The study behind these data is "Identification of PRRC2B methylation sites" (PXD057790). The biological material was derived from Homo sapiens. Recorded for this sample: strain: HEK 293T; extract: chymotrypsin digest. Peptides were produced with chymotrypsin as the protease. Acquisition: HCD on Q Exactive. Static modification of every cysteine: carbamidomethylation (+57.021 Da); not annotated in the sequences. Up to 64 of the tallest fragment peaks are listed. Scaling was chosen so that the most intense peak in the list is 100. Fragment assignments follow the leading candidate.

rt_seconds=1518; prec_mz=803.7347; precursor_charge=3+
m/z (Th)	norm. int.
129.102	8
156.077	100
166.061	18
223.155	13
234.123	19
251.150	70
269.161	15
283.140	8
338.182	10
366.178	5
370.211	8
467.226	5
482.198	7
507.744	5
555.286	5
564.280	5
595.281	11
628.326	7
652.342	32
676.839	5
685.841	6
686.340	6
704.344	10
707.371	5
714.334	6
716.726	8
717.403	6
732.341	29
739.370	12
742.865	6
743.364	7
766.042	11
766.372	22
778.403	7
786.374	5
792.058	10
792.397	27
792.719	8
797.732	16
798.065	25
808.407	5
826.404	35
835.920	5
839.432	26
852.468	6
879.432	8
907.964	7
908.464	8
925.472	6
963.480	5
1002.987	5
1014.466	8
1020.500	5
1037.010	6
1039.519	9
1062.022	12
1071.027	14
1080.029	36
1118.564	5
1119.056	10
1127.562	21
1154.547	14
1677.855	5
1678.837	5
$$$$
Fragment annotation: 156.077 -> y1, 223.155 -> a2, 251.150 -> b2, 269.161 -> y2, 283.140 -> int PGQ, 338.182 -> b3, 370.211 -> y3, 467.226 -> b4, 482.198 -> int HSEQ, 507.744 -> b9++, 555.286 -> y6, 564.280 -> b10++, 595.281 -> b5, 628.326 -> b11++, 652.342 -> y7, 676.839 -> b12-H2O++, 685.841 -> b12++, 686.340 -> b12++ 13C, 704.344 -> a6, 714.334 -> b6-H2O, 732.341 -> b6, 739.370 -> y8, 742.865 -> b13++, 743.364 -> b13++ 13C, 766.042 -> y22+++, 766.372 -> y22+++ 13C, 792.397 -> b14++, 797.732 -> parent-H2O+++, 798.065 -> parent-NH3+++, 808.407 -> y9-H2O, 826.404 -> y9, 835.920 -> b15++, 839.432 -> y17++, 879.432 -> b16++, 907.964 -> y18++, 908.464 -> y18++ 13C, 925.472 -> y10, 963.480 -> y19-NH3++, 1014.466 -> b9, 1020.500 -> b20++, 1039.519 -> y11, 1062.022 -> b21-H2O++, 1071.027 -> b21++, 1080.029 -> y21++, 1118.564 -> b22-H2O++, 1119.056 -> b22-NH3++, 1127.562 -> b10, 1154.547 -> y12, 1677.855 -> y17
Peptide: LHSEQHPGQLKDNVSSPGGATIH
Probability correct: 0.99
Modifications: none
Chemical formula: C102H161N33O35
Precursor mass error: -0.4 ppm
Matched intensity: 86%
Cleavage: one end was not made by the enzyme
Order taken from the database: P7-Q9, G18-A20